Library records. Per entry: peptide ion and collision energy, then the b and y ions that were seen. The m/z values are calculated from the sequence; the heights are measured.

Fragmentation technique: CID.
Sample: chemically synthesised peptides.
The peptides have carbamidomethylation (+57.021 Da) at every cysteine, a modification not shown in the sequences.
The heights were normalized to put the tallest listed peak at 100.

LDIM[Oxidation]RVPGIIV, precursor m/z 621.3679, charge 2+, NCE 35
231.170 12 y2
449.744 2 b8^2
450.770 1 y8^2
489.238 2 b4
498.329 45 y5
506.286 51 b9^2
507.312 6 y9^2
562.828 100 b10^2
597.397 2 y6
645.339 2 b5
744.407 58 b6
753.498 3 y7
898.482 3 b8
900.534 2 y8
1011.566 48 b9
1013.618 2 y9
1124.650 1 b10

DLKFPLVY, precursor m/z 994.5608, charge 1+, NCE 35
357.213 6 b3
491.286 25 y4
504.282 44 b4
601.334 2 b5
638.355 24 y5
714.419 10 b6
766.450 13 y6
813.487 100 b7
879.534 20 y7

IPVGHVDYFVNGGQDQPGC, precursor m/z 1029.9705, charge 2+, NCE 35
333.123 34 y3
461.181 5 y4
504.293 2 b5
576.208 3 y5
603.361 6 b6
621.319 1 b11^2
704.267 3 y6
718.388 10 b7
742.370 2 b14^2
761.288 4 y7
799.884 4 b15^2
818.310 11 y8
846.857 9 y15^2
863.913 16 b16^2
875.368 4 y16^2
881.452 17 b8
912.439 7 b17^2
924.902 3 y17^2
932.353 37 y9
940.950 13 b18^2
973.429 7 y18^2
1127.588 39 b10
1178.490 11 y11
1241.631 24 b11
1298.653 5 b12
1341.553 7 y12
1355.674 5 b13
1456.580 3 y13
1483.733 10 b14
1555.648 2 y14
1598.760 24 b15
1726.818 100 b16
1749.729 1 y16

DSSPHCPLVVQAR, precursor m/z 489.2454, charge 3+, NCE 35
175.119 5 y1
203.066 8 b2
237.145 12 y4^2
246.156 5 y2
286.679 11 y5^2
290.098 2 b3
374.215 26 y3
387.151 8 b4
391.748 4 y7^2
447.692 57 b8^2
471.763 5 y8^2
473.283 100 y4
497.227 16 b9^2
524.210 2 b5
540.293 11 y9^2
546.761 15 b10^2
572.352 60 y5
588.819 40 y10^2
610.790 3 b11^2
632.335 54 y11^2
646.309 2 b12^2
684.241 2 b6
685.436 1 y6
894.377 10 b8
993.446 7 b9

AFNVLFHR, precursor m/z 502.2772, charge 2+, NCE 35
175.119 7 y1
219.113 11 b2
286.669 2 y4^2
312.178 20 y2
333.156 29 b3
336.203 2 y5^2
393.224 39 y6^2
432.224 28 b4
459.246 65 y3
466.759 18 y7^2
545.308 10 b5
572.330 100 y4
671.399 31 y5
692.377 5 b6
785.442 46 y6
829.436 14 b7

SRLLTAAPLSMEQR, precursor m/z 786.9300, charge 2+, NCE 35
244.140 8 b2
303.178 45 y2
357.224 17 b3
405.745 2 b8^2
430.718 3 y7^2
432.220 5 y3
462.287 8 b9^2
470.309 8 b4
501.755 3 y9^2
505.803 2 b10^2
552.279 3 y10^2
563.261 5 y4
571.356 11 b5
608.821 8 y11^2
635.845 5 b12^2
642.393 20 b6
650.293 11 y5
665.363 8 y12^2
699.874 9 b13^2
713.430 51 b7
743.414 25 y13^2
763.377 22 y6
810.483 3 b8
860.429 51 y7
923.567 18 b9
931.467 35 y8
1002.504 46 y9
1010.599 15 b10
1103.551 35 y10
1141.640 11 b11
1216.635 28 y11
1270.682 100 b12
1329.719 48 y12
1398.741 25 b13

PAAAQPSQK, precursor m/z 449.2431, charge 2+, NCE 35
147.113 4 y1
169.097 32 b2
240.134 24 b3
275.171 6 y2
294.161 3 y5^2
311.171 13 b4
329.680 6 y6^2
362.203 8 y3
365.198 5 y7^2
400.717 6 y8^2
439.230 76 b5
459.256 48 y4
536.283 11 b6
587.315 20 y5
623.315 3 b7
658.352 29 y6
729.389 100 y7
751.373 9 b8
800.426 32 y8

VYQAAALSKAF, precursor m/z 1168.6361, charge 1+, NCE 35
391.198 2 b3
452.250 3 y4
462.235 3 b4
533.272 5 b5
565.334 5 y5
604.309 20 b6
636.372 6 y6
707.409 4 y7
717.393 31 b7
778.446 4 y8
804.425 17 b8
906.504 2 y9
932.520 11 b9
1003.557 100 b10

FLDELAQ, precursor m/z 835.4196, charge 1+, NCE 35
261.160 1 b2
331.198 2 y3
376.187 14 b3
460.240 3 y4
505.229 17 b4
575.267 5 y5
618.313 54 b5
688.351 2 y6
689.350 100 b6

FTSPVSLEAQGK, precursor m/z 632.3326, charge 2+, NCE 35
204.134 4 y2
249.123 15 b2
332.193 4 y3
336.155 4 b3
403.230 13 y4
464.759 36 y9^2
508.275 100 y10^2
532.273 26 y5
558.798 4 y11^2
619.309 4 b6
645.357 13 y6
732.389 49 y7
831.457 8 y8
861.435 4 b8
928.510 94 y9
1015.542 74 y10
1060.531 6 b10
1116.589 4 y11
1117.552 4 b11